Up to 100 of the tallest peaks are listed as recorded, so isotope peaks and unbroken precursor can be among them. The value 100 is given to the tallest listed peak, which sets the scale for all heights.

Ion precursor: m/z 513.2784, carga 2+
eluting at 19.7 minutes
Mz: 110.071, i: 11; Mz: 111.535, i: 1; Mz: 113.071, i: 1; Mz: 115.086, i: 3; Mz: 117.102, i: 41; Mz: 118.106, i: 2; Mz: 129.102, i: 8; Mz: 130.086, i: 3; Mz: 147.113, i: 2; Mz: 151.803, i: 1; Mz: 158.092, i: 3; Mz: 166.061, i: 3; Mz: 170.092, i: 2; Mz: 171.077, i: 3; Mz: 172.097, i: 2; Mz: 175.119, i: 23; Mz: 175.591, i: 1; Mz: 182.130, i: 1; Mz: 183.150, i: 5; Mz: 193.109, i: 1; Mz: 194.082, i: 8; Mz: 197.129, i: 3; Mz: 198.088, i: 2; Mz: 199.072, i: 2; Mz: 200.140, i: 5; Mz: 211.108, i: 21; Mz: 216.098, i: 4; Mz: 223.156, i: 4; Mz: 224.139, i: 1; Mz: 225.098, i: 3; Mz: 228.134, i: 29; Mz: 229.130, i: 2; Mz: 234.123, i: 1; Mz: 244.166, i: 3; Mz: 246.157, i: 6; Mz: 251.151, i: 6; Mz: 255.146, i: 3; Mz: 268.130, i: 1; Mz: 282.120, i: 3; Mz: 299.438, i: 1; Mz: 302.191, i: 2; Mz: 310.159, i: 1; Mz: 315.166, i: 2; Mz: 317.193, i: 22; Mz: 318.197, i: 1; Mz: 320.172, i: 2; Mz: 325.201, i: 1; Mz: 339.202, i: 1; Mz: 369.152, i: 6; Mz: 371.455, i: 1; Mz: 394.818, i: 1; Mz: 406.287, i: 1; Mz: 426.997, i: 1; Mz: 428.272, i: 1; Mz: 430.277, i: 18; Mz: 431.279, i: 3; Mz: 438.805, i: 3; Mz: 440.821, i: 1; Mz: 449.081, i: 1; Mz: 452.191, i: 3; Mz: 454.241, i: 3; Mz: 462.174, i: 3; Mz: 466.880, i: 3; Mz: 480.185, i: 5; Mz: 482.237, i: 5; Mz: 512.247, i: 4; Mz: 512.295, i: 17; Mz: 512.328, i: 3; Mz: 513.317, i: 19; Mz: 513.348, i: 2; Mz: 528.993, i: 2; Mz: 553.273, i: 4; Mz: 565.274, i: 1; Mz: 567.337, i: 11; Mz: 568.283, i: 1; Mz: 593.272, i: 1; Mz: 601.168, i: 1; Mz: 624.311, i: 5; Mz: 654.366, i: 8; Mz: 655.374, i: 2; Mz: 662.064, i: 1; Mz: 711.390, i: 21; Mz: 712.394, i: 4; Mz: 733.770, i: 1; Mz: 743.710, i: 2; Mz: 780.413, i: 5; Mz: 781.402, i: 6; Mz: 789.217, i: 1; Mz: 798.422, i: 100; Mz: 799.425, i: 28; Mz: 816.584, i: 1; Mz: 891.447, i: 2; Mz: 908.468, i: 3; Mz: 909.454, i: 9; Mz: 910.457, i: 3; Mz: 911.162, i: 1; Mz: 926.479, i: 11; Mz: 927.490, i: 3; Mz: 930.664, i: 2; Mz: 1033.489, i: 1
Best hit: VQSGSHLAAR (confident, 99%)
Modifications: none
Bond coverage: 9 of 9
Observed mass: 1024.542 Da
Interpreted peaks: 175.12 (y1); 246.16 (y2); 317.19 (y3); 430.28 (y4); 567.34 (y5); 654.37 (y6); 711.39 (y7); 798.42 (y8); 926.48 (y9); 228.13 (b2); 315.17 (b3); 158.09 (y1-NH3); 229.13 (y2-NH3); 781.40 (y8-NH3); 908.47 (y9-H2O); 909.45 (y9-NH3); 211.11 (b2-NH3); 200.14 (a2); 198.09 (int. QS-H2O); 216.10 (int. QS); 223.16 (int. HL-CO); 225.10 (int. SH); 251.15 (int. HL); 282.12 (int. GSH); 369.15 (int. SGSH); 110.07 (H immonium); 318.20 (y3 iso1); 431.28 (y4 iso1); 655.37 (y6 iso1); 712.39 (y7 iso1); 799.43 (y8 iso1); 910.46 (y9-NH3 iso1); 927.49 (y9 iso1)

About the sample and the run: Sample source (organism): Homo sapiens. Sample conditions: clinical group: histologically normal; time: adult; material: liver; extract: basic reversed-phase peptide fractionation; method: basic reversed-phase fractionation, LTQ Orbitrap Elite; fraction: 18. Precursors were fragmented using HCD.